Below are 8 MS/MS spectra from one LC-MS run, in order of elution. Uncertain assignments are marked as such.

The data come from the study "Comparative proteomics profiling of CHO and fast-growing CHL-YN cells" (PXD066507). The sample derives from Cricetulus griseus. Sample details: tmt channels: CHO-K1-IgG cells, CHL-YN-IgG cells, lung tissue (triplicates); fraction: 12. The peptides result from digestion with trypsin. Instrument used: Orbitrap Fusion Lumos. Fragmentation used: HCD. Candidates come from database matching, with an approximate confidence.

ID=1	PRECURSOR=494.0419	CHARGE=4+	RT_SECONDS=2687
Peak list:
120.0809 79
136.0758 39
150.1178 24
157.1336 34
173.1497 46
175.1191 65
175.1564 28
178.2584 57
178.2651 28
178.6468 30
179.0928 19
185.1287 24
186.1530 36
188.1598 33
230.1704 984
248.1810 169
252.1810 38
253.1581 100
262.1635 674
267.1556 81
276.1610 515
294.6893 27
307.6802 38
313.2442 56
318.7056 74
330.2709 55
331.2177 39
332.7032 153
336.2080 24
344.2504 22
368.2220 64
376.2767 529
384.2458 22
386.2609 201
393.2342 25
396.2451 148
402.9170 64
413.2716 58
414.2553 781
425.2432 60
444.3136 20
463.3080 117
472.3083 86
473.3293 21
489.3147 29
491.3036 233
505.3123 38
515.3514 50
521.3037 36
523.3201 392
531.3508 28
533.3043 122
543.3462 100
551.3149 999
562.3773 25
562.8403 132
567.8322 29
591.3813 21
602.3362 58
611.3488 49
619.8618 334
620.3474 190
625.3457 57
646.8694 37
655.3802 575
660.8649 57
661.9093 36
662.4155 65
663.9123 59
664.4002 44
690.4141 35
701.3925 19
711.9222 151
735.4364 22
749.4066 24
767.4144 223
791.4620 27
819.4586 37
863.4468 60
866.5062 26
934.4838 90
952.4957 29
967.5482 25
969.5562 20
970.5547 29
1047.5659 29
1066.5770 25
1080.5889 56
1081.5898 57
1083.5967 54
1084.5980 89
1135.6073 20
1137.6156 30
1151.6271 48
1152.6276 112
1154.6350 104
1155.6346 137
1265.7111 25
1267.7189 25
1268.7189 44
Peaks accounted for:
m/z 376.28: y1 +K(tmt)
m/z 491.30: y2 +D
m/z 620.35: y3 +E
m/z 767.41: y4 +F
m/z 562.84: y5^2 +K(tmt)
m/z 619.86: y6^2 +N
m/z 655.38: y7^2 +A
m/z 711.92: y8^2 +L
m/z 414.26: b2 +(tmt)-PS
m/z 551.31: b3 +H
m/z 276.16: b3^2
m/z 664.40: b4 +L
m/z 332.70: b4^2
m/z 735.44: b5 +A
m/z 368.22: b5^2
m/z 425.24: b6^2 +N
m/z 402.92: b7^3 +K(tmt)
m/z 602.34: y3-H2O
m/z 749.41: y4-H2O
m/z 611.35: y6-NH3^2
m/z 646.87: y7-NH3^2
m/z 396.25: b2-H2O
m/z 267.16: b3-H2O^2
m/z 386.26: a2
m/z 523.32: a3
m/z 157.13: internal-LA-CO
m/z 185.13: internal-LA
m/z 444.31: internal-NK(tmt)-CO
m/z 472.31: internal-NK(tmt)
m/z 543.35: internal-ANK(tmt)
m/z 690.41: internal-ANK(tmt)F
m/z 120.08: immonium F
m/z 230.17: cleaved tag
Leading candidate: (tmt)-PSHLANK(tmt)FEDK(tmt)
Assignment confidence: almost certain, 99%
Modifications: a TMT 6/10/11-plex tag on the N-terminus, a TMT 6/10/11-plex tag on K7 and a TMT 6/10/11-plex tag on K11
Precursor mass error: +1.7 ppm

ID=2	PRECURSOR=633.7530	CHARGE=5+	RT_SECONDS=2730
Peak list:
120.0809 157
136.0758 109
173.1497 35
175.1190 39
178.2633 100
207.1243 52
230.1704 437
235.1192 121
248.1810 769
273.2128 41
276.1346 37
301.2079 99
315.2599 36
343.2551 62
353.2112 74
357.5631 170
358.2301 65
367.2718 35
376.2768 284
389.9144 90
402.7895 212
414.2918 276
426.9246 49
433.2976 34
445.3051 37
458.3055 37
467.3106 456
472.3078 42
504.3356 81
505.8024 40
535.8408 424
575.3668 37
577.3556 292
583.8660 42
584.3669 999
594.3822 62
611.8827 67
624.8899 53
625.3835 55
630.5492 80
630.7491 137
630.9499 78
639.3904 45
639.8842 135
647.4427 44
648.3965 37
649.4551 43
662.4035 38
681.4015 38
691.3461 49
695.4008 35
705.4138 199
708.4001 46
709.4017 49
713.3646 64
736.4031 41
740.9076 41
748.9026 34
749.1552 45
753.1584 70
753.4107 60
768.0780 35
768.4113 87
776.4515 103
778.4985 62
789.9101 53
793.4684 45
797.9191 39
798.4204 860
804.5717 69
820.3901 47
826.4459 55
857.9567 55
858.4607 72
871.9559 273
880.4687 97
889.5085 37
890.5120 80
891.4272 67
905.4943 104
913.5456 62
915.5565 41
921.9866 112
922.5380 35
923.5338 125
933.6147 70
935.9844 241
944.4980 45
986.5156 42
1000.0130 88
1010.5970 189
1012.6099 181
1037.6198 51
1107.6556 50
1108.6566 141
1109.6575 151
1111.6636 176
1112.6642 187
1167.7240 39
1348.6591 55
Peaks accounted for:
m/z 376.28: y1 +K(tmt)
m/z 367.27: y2^2 +K(tmt)
m/z 804.57: y3 +A
m/z 402.79: y3^2
m/z 933.61: y4 +E
m/z 467.31: y4^2
m/z 535.84: y5^2 +H
m/z 357.56: y5^3
m/z 1167.72: y6 +P
m/z 584.37: y6^2
m/z 389.91: y6^3
m/z 648.40: y7^2 +Q
m/z 301.21: b1 +(tmt)-A
m/z 458.31: y4-H2O^2
m/z 575.37: y6-H2O^2
m/z 639.39: y7-H2O^2
m/z 639.88: y7-NH3^2
m/z 273.21: a1
m/z 695.40: internal-HEAK(tmt)
m/z 120.08: immonium F
m/z 136.08: immonium Y
m/z 230.17: cleaved tag
Leading candidate: (tmt)-ARALYQAEASSTDFQQPHEAK(tmt)K(tmt) at M+1
Assignment confidence: about even, 60%

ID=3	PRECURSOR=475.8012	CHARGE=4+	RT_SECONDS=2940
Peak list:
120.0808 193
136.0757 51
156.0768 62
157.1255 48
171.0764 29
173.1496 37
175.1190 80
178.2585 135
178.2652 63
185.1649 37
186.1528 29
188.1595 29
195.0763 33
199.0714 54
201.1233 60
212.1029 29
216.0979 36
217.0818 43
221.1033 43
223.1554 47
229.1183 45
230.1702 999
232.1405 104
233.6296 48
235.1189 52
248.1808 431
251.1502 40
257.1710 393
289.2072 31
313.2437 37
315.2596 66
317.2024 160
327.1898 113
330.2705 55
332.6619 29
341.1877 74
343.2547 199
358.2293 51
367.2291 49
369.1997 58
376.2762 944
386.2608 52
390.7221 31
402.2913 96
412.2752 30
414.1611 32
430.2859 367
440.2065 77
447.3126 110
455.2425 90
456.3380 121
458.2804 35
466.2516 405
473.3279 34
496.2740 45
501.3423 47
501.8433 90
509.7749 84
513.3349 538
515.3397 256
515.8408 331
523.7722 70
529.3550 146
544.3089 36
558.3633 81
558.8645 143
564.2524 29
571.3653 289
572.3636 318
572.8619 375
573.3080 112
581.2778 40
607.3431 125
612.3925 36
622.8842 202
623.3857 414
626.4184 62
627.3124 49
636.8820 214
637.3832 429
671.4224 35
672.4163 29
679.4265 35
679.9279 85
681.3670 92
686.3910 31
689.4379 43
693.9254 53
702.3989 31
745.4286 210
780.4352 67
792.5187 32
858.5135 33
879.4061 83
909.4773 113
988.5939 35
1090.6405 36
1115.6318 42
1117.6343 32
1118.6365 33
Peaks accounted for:
m/z 376.28: y1 +K(tmt)
m/z 513.33: y2 +H
m/z 257.17: y2^2
m/z 626.42: y3 +L
m/z 343.25: b1 +(tmt)-L
m/z 456.34: b2 +L
m/z 571.37: b3 +D
m/z 672.42: b4 +T
m/z 515.34: b5^2 +K(tmt)
m/z 572.36: b6^2 +N
m/z 636.88: b7^2 +E
m/z 315.26: a1
m/z 702.40: internal-TK(tmt)NE
m/z 230.17: cleaved tag
m/z 515.84: b5^2 iso1
m/z 572.86: b6^2 iso1
m/z 637.38: b7^2 iso1
Leading candidate: (tmt)-LLDTK(tmt)NELHK(tmt) at M+2
Assignment confidence: almost certain, 99%
Modifications: a TMT 6/10/11-plex tag on the N-terminus, a TMT 6/10/11-plex tag on K5 and a TMT 6/10/11-plex tag on K10
Protein: Ribosome biogenesis protein WDR12 (Wdr12, G3GYV4)
Species: Cricetulus griseus

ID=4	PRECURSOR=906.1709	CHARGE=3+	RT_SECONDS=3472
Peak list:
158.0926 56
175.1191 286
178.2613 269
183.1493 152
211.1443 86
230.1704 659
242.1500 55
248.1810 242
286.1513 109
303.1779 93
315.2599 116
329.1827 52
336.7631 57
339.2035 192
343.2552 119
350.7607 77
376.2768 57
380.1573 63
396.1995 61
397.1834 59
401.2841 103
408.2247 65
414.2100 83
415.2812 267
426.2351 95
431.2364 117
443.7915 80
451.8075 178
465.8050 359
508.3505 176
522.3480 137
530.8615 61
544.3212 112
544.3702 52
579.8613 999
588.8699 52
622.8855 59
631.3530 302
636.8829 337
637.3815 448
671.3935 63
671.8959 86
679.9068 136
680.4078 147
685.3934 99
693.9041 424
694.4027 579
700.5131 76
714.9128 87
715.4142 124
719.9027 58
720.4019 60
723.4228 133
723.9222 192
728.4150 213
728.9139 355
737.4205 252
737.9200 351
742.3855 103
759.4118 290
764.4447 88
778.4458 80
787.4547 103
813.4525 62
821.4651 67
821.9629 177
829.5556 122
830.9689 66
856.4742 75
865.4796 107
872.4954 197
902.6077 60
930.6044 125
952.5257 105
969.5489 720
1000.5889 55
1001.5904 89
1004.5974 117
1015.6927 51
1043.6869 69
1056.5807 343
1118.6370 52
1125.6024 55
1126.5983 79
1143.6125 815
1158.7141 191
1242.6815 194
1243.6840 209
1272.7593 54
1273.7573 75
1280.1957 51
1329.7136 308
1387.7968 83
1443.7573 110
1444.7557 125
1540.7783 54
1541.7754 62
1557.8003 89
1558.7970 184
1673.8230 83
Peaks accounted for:
m/z 175.12: y1 +R
m/z 303.18: y2 +Q
m/z 431.24: y3 +Q
m/z 544.32: y4 +L
m/z 631.35: y5 +S
m/z 759.41: y6 +Q
m/z 872.50: y7 +L
m/z 969.55: y8 +P
m/z 1056.58: y9 +S
m/z 1143.61: y10 +S
m/z 1242.68: y11 +V
m/z 1329.71: y12 +S
m/z 1443.76: y13 +N
m/z 1557.80: y14 +N
m/z 343.26: b1 +(tmt)-L
m/z 700.51: b2 +K(tmt)
m/z 350.76: b2^2
m/z 829.56: b3 +E
m/z 415.28: b3^2
m/z 930.60: b4 +T
m/z 465.81: b4^2
m/z 1043.69: b5 +I
m/z 522.35: b5^2
m/z 1158.71: b6 +D
m/z 579.86: b6^2
m/z 1272.76: b7 +N
m/z 636.88: b7^2
m/z 693.90: b8^2 +N
m/z 737.42: b9^2 +S
m/z 158.09: y1-NH3
m/z 286.15: y2-NH3
m/z 414.21: y3-NH3
m/z 742.39: y6-NH3
m/z 952.53: y8-NH3
m/z 1125.60: y10-H2O
m/z 1540.78: y14-NH3
m/z 685.39: b8-NH3^2
m/z 728.42: b9-H2O^2
m/z 728.91: b9-NH3^2
m/z 778.45: b10-NH3^2
m/z 821.47: b11-H2O^2
m/z 821.96: b11-NH3^2
m/z 865.48: b12-NH3^2
m/z 315.26: a1
m/z 902.61: a4
m/z 1015.69: a5
m/z 183.15: internal-PL-CO
m/z 211.14: internal-PL
m/z 242.15: internal-LQ
m/z 329.18: internal-LQS
m/z 339.20: internal-PLQ
m/z 426.24: internal-SPLQ
m/z 230.17: cleaved tag
m/z 637.38: b7^2 iso1
m/z 694.40: b8^2 iso1
m/z 737.92: b9^2 iso1
m/z 1126.60: y10-H2O iso1
m/z 1243.68: y11 iso1
m/z 1273.76: b7 iso1
m/z 1444.76: y13 iso1
m/z 1541.78: y14-NH3 iso1
m/z 1558.80: y14 iso1
Leading candidate: (tmt)-LK(tmt)ETIDNNSVSSPLQSLQQR at M+1
Assignment confidence: about even, 45%
Not ruled out: (tmt)-LK(tmt)ETIDNN(deam)SVSSPLQSLQQR [about even, 40%]; (tmt)-LK(tmt)ETIDN(deam)NSVSSPLQSLQQR [less likely, 5%]
Protein: Eukaryotic translation initiation factor 3 subunit E (Eif3e, A0A8C2LQW5)
Species: Cricetulus griseus

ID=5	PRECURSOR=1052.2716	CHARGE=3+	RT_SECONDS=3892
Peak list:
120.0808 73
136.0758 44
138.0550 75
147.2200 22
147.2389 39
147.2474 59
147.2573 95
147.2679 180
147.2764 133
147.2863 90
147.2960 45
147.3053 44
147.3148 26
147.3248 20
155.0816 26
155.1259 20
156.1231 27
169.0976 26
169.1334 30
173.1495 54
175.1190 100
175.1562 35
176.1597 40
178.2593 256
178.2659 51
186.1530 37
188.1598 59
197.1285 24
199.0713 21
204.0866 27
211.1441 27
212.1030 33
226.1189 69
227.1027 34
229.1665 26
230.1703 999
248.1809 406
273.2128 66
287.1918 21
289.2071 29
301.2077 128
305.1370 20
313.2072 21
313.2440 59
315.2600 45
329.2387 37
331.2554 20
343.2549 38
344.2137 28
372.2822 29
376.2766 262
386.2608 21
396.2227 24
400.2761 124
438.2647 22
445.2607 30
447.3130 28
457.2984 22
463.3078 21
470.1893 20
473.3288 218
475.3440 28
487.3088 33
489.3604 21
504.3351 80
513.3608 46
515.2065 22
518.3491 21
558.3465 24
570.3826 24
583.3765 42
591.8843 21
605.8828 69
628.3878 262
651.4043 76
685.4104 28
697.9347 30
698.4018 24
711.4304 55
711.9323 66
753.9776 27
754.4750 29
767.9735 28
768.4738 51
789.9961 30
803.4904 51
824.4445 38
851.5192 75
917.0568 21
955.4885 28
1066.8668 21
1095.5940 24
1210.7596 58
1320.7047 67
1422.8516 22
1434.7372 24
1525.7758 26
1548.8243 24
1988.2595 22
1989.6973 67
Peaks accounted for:
m/z 376.28: y1 +K(tmt)
m/z 504.34: y2 +Q
m/z 651.40: y3 +F
m/z 851.52: y5 +SL
m/z 1095.59: y7 +ED
m/z 1320.70: y9 +PQ
m/z 1434.74: y10 +N
m/z 301.21: b1 +(tmt)-A
m/z 400.28: b2 +V
m/z 513.36: b3 +L
m/z 628.39: b4 +D
m/z 685.41: b5 +G
m/z 1210.76: b8 +PAK(tmt)
m/z 605.88: b8^2
m/z 711.43: b10^2 +PN
m/z 767.97: b11^2 +L
m/z 803.49: b12^2 +A
m/z 917.06: b14^2 +LN
m/z 487.31: y2-NH3
m/z 273.21: a1
m/z 372.28: a2
m/z 226.12: internal-GPA
m/z 396.22: internal-PNLA
m/z 470.19: internal-PQED
m/z 583.38: internal-GPAK(tmt)
m/z 120.08: immonium F
m/z 230.17: cleaved tag
m/z 711.93: b10^2 iso1
m/z 768.47: b11^2 iso1
Leading candidate: (tmt)-AVLDGPAK(tmt)PNLALNPQEDSLFQK(tmt) at M+2
Assignment confidence: almost certain, 99%
Modifications: a TMT 6/10/11-plex tag on the N-terminus, a TMT 6/10/11-plex tag on K8 and a TMT 6/10/11-plex tag on K23
Protein: MKI67 FHA domain-interacting nucleolar phosphoprotein (Nifk, G3H134)
Species: Cricetulus griseus

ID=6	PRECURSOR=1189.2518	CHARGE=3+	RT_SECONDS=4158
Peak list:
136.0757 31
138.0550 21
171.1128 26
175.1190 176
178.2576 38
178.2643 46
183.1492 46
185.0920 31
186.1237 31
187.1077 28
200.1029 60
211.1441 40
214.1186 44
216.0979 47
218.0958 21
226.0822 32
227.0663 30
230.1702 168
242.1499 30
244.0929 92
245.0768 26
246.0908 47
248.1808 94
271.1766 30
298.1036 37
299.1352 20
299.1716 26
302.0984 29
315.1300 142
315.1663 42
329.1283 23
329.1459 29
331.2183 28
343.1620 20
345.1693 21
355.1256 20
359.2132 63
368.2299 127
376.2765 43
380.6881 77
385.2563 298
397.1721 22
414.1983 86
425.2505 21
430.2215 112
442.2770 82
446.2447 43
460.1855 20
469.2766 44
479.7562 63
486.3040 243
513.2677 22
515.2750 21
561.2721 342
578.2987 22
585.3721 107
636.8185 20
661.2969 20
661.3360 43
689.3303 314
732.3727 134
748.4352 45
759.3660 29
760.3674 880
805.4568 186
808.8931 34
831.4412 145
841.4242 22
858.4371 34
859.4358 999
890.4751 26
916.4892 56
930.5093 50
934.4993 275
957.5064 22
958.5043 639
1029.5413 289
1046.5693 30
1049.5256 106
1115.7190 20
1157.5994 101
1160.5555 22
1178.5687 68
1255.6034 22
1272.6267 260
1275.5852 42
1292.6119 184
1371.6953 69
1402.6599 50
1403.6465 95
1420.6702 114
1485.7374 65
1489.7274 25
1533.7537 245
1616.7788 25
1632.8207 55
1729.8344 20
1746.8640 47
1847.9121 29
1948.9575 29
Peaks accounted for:
m/z 175.12: y1 +R
m/z 385.26: y3 +PL
m/z 486.30: y4 +T
m/z 585.37: y5 +V
m/z 748.44: y6 +Y
m/z 805.46: y7 +G
m/z 934.50: y8 +E
m/z 1049.53: y9 +D
m/z 1178.57: y10 +E
m/z 1292.61: y11 +N
m/z 1420.67: y12 +Q
m/z 1533.75: y13 +L
m/z 1632.82: y14 +V
m/z 1746.86: y15 +N
m/z 1847.91: y16 +T
m/z 1948.96: y17 +T
m/z 359.21: b1 +(tmt)-E
m/z 446.24: b2 +S
m/z 561.27: b3 +D
m/z 689.33: b4 +Q
m/z 760.37: b5 +A
m/z 859.44: b6 +V
m/z 958.50: b7 +V
m/z 1029.54: b8 +A
m/z 1157.60: b9 +Q
m/z 1272.63: b10 +D
m/z 1371.70: b11 +V
m/z 1485.74: b12 +N
m/z 1616.78: b13 +M
m/z 271.18: y2-NH3
m/z 368.23: y3-NH3
m/z 469.28: y4-NH3
m/z 916.49: y8-H2O
m/z 1160.56: y10-H2O
m/z 1275.59: y11-NH3
m/z 1402.66: y12-H2O
m/z 1403.65: y12-NH3
m/z 1729.83: y15-NH3
m/z 841.42: b6-H2O
m/z 1255.60: b10-NH3
m/z 331.22: a1
m/z 661.34: a4
m/z 732.37: a5
m/z 831.44: a6
m/z 930.51: a7
m/z 171.11: internal-AV
m/z 183.15: internal-PL-CO
m/z 186.12: internal-VN-CO
m/z 200.10: internal-QA
m/z 211.14: internal-PL
m/z 214.12: internal-VN
m/z 216.10: internal-TN
m/z 218.10: internal-NM-CO
m/z 227.07: internal-ED-H2O
m/z 242.15: internal-LQ
m/z 244.09: internal-DQ
m/z 245.08: internal-ED
m/z 246.09: internal-NM
m/z 299.17: internal-QAV
m/z 302.10: internal-DEG
m/z 315.13: internal-DQA
m/z 315.17: internal-TNV
m/z 329.15: internal-DVN
m/z 343.16: internal-QDV
m/z 414.20: internal-DQAV
m/z 460.19: internal-DVNM
m/z 136.08: immonium Y
m/z 230.17: cleaved tag
Leading candidate: (tmt)-ESDQAVVAQDVNMTTNVLQNEDEGYVTPLR at M+1
Assignment confidence: almost certain, 99%
Modifications: a TMT 6/10/11-plex tag on the N-terminus

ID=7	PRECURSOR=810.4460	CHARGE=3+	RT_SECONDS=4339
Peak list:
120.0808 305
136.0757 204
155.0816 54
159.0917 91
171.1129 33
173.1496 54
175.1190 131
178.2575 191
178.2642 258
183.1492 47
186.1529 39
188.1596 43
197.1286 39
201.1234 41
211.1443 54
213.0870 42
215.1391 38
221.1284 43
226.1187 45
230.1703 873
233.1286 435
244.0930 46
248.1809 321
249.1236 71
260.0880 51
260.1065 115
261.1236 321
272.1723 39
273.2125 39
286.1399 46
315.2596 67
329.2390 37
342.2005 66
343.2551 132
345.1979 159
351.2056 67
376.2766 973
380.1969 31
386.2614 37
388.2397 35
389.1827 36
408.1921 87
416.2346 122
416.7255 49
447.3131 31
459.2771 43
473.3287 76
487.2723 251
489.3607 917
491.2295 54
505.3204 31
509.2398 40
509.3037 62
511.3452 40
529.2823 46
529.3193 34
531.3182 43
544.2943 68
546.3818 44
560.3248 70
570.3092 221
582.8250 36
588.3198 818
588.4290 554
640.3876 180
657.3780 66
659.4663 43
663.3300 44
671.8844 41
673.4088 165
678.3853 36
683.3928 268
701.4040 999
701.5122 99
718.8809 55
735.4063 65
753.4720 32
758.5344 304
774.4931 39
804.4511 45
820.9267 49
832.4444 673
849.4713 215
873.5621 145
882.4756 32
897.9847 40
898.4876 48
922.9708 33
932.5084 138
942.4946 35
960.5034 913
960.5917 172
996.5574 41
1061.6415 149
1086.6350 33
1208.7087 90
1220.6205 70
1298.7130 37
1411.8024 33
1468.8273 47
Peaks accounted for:
m/z 376.28: y1 +K(tmt)
m/z 489.36: y2 +I
m/z 588.43: y3 +V
m/z 701.51: y4 +L
m/z 758.53: y5 +G
m/z 873.56: y6 +N(deam)
m/z 960.59: y7 +S
m/z 1061.64: y8 +T
m/z 1208.71: y9 +F
m/z 1468.83: y11 +PY
m/z 345.20: b1 +(tmt)-D
m/z 416.23: b2 +A
m/z 487.27: b3 +A
m/z 588.32: b4 +T
m/z 701.40: b5 +I
m/z 832.44: b6 +M
m/z 960.50: b7 +Q
m/z 1220.62: b9 +PY
m/z 570.31: b4-H2O
m/z 683.39: b5-H2O
m/z 942.49: b7-H2O
m/z 388.24: a2
m/z 459.28: a3
m/z 560.32: a4
m/z 673.41: a5
m/z 804.45: a6
m/z 932.51: a7
m/z 171.11: internal-GL
m/z 197.13: internal-TI-H2O
m/z 215.14: internal-TI
m/z 221.13: internal-FT-CO
m/z 226.12: internal-QP
m/z 233.13: internal-PY-CO
m/z 249.12: internal-FT
m/z 260.09: internal-SN(deam)G
m/z 260.11: internal-MQ
m/z 261.12: internal-PY
m/z 286.14: internal-N(deam)GL
m/z 389.18: internal-QPY
m/z 408.19: internal-PYF
m/z 509.24: internal-PYFT
m/z 120.08: immonium F
m/z 136.08: immonium Y
m/z 230.17: cleaved tag
Leading candidate: (tmt)-DAATIMQPYFTSN(deam)GLVIK(tmt) at M+1
Assignment confidence: highly likely, 90%
Modifications: a TMT 6/10/11-plex tag on the N-terminus, deamidation on N13 and a TMT 6/10/11-plex tag on K18

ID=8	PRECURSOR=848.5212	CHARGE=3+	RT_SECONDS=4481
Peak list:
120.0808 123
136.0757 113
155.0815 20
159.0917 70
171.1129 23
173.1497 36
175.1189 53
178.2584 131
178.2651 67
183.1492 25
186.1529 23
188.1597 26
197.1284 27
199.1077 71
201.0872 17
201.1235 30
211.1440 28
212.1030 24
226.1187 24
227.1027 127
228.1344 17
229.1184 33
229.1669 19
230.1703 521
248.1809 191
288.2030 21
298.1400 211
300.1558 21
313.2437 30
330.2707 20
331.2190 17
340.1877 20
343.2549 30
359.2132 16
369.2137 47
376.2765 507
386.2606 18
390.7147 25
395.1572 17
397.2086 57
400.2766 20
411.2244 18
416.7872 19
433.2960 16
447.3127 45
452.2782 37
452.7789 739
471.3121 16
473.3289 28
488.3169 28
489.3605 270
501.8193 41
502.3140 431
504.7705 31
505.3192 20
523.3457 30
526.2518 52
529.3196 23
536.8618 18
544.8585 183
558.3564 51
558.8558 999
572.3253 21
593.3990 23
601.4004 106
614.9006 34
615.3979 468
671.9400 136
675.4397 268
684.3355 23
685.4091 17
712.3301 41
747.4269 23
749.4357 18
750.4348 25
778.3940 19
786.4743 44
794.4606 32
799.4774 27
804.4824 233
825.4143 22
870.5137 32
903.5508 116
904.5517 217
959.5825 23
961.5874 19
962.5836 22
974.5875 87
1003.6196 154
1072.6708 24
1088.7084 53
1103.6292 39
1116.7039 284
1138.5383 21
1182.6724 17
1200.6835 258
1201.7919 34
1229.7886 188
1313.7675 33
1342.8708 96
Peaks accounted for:
m/z 376.28: y1 +K(tmt)
m/z 489.36: y2 +I
m/z 675.44: y3 +W
m/z 804.48: y4 +E
m/z 903.55: y5 +V
m/z 452.28: y5^2
m/z 974.59: y6 +A
m/z 1103.63: y7 +E
m/z 1200.68: y8 +P
m/z 1313.77: y9 +L
m/z 331.22: b1 +(tmt)-T
m/z 904.55: b4 +K(tmt)TD
m/z 452.78: b4^2
m/z 1003.62: b5 +V
m/z 502.31: b5^2
m/z 1116.70: b6 +L
m/z 558.86: b6^2
m/z 1229.79: b7 +I
m/z 615.40: b7^2
m/z 1342.87: b8 +L
m/z 671.94: b8^2
m/z 786.47: y4-H2O
m/z 1182.67: y8-H2O
m/z 386.26: b3-H2O^2
m/z 1088.71: a6
m/z 1201.79: a7
m/z 171.11: internal-AV
m/z 183.15: internal-LP-CO
m/z 199.11: internal-PE-CO
m/z 201.09: internal-EA
m/z 201.12: internal-VE-CO
m/z 211.14: internal-LP
m/z 227.10: internal-PE
m/z 229.12: internal-VE
m/z 298.14: internal-PEA
m/z 300.16: internal-EAV
m/z 340.19: internal-LPE
m/z 397.21: internal-PEAV
m/z 411.22: internal-LPEA
m/z 526.25: internal-PEAVE
m/z 712.33: internal-PEAVEW
m/z 159.09: immonium W
m/z 230.17: cleaved tag
Leading candidate: (tmt)-TK(tmt)TDVLILPEAVEWIK(tmt) at M+1
Assignment confidence: almost certain, 99%
Modifications: a TMT 6/10/11-plex tag on the N-terminus, a TMT 6/10/11-plex tag on K2 and a TMT 6/10/11-plex tag on K16
Protein: Aminopeptidase (Erap1, A0A9J7FHF3)
Species: Cricetulus griseus